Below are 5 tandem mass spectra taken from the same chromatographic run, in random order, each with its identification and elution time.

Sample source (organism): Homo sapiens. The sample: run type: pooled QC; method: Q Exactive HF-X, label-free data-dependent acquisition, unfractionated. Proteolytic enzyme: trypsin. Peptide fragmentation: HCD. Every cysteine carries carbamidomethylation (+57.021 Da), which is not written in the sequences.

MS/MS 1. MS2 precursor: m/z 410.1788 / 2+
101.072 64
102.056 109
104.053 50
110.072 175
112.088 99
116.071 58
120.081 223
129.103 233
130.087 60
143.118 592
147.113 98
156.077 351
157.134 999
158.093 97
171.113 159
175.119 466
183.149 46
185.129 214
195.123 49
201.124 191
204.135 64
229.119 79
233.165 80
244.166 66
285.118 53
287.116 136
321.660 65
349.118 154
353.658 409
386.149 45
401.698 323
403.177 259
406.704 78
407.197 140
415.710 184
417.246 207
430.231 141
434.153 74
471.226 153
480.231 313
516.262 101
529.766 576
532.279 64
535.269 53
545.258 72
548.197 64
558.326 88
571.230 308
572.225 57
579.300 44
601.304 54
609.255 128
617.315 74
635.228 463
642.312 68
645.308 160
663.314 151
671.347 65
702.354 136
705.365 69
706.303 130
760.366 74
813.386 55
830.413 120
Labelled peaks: {"Imm-M": 104.053, "Imm-H": 110.072, "y1": 156.077, "a2": 157.134, "b2": 185.129, "a3": 244.166, "y2": 287.116, "SNM(+15.99) internal": 349.118, "y3": 434.153, "y4": 548.197, "y5-CH4SO": 571.230, "y5": 635.228}
Candidates, best first: {"ALSNM(+15.99)MH": 0.95}
tR = 14.5 min

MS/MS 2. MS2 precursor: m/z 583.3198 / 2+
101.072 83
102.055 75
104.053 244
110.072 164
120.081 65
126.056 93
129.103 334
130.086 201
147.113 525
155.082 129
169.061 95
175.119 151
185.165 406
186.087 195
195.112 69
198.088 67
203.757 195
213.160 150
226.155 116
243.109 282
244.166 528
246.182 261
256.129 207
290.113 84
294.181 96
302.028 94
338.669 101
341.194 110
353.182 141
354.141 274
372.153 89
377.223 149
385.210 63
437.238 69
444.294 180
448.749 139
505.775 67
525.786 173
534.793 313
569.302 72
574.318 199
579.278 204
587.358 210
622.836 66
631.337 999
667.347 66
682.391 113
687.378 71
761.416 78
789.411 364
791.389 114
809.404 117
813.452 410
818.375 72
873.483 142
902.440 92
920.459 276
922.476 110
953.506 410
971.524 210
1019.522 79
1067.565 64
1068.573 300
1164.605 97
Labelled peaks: {"Imm-E": 102.055, "Imm-M": 104.053, "y1-H2O": 129.103, "y1-NH3": 130.086, "y1": 147.113, "PG internal": 155.082, "b2": 195.112, "y2": 246.182, "PGT internal": 256.129, "y5++": 294.181, "b4": 353.182, "y3": 377.223, "PEPI internal": 437.238, "y8-H2O++": 448.749, "y10-H2O++": 525.786, "y10++": 534.793, "p-H2O++": 574.318, "b6": 579.278, "y5": 587.358, "PEPIMV internal": 667.347, "a8": 761.416, "b8": 789.411, "y7": 813.452, "b9-H2O": 902.440, "b9": 920.459, "y9-H2O": 953.506, "y9": 971.524, "b10": 1019.522, "y10": 1068.573}
Candidates, best first: {"PPGTPEPIMVK": 0.99}
tR = 84.6 min

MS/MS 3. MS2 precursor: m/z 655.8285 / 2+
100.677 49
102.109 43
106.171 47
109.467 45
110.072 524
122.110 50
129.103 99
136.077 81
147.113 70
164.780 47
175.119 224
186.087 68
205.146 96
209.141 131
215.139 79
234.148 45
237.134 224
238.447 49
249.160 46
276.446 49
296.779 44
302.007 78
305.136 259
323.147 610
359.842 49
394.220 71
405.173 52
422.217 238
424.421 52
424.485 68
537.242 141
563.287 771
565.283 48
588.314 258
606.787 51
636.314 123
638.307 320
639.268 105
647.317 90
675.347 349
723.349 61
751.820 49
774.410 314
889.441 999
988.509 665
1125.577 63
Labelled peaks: {"Imm-H": 110.072, "y1": 175.119, "b2": 186.087, "HV-CO internal": 209.141, "HV internal": 237.134, "b3-H2O": 305.136, "b3": 323.147, "a4": 394.220, "b4": 422.217, "b5": 537.242, "y10++": 563.287, "y5": 588.314, "b6": 636.314, "p-NH3++": 647.317, "y6": 675.347, "b7": 723.349, "y7": 774.410, "y8": 889.441, "y9": 988.509, "y10": 1125.577}
Candidates, best first: {"GQHVDVSPTSQR": 0.99}
tR = 33.7 min

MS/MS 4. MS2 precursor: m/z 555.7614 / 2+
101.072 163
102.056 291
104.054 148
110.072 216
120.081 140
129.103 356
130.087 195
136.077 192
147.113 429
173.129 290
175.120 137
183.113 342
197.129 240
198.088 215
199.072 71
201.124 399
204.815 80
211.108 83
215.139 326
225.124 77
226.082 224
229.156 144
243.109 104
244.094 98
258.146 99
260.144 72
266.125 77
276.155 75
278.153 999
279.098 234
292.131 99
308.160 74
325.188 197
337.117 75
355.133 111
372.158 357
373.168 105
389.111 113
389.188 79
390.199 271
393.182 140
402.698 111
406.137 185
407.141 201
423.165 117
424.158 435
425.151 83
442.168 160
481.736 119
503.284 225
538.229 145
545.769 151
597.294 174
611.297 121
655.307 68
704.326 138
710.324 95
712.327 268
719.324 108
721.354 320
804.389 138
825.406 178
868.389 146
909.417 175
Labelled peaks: {"a1": 102.056, "Imm-M": 104.054, "y1-H2O": 129.103, "y1-NH3": 130.087, "y1": 147.113, "a2": 215.139, "b2-H2O": 225.124, "y2-H2O": 258.146, "y2": 276.155, "b3-H2O": 372.158, "y3": 390.199, "y4": 503.284, "y5-NH3": 704.326, "y5": 721.354, "y6-CH4SO": 804.389, "y6": 868.389}
Candidates, best first: {"ELM(+15.99)W(+31.99)LNEK": 0.90}
tR = 84.8 min

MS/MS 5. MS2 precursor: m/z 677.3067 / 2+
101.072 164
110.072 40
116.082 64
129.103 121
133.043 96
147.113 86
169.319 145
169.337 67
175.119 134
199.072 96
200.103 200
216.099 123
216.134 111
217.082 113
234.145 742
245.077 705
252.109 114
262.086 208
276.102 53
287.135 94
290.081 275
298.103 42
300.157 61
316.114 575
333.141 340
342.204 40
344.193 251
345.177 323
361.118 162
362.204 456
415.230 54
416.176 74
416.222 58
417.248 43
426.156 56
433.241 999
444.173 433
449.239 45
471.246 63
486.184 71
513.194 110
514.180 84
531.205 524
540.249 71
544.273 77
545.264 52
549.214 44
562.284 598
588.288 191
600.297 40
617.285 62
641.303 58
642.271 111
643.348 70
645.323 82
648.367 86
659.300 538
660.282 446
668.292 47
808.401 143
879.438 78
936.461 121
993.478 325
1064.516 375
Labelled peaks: {"a1": 133.043, "y1": 175.119, "a2": 262.086, "b2": 290.081, "b3": 361.118, "y6": 648.367, "p-H2O++": 668.292, "y7": 808.401, "y8": 879.438, "y9": 936.461, "y10": 993.478, "y11": 1064.516}
Candidates, best first: {"CEAGGACSSSIVR": 0.90}
tR = 34.2 min